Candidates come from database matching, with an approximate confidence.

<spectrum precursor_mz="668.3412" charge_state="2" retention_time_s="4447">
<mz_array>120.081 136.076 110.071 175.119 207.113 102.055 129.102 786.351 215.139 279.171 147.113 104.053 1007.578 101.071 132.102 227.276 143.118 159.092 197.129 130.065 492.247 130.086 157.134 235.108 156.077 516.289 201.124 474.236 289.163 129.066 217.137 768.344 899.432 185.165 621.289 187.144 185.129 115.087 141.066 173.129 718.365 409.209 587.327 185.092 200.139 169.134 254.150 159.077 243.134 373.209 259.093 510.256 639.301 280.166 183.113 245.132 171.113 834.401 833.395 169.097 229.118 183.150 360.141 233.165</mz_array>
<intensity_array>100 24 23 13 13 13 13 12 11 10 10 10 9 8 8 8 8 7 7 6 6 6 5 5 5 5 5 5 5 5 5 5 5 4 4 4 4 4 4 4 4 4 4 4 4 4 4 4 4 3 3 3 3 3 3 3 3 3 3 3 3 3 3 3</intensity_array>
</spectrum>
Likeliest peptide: EPVTTEELASFI
Confidence: 75%
Competing matches: none in contention
Assignments:
120.08  Imm-F
102.06  a1
786.35  b7
279.17  y2
132.10  y1
768.34  b7-H2O
899.43  b8
409.21  b4-H2O
510.26  b5-H2O
639.30  b6-H2O
360.14  int. TEE

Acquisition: Digestion enzyme: trypsin. MS2 fragmentation method: HCD.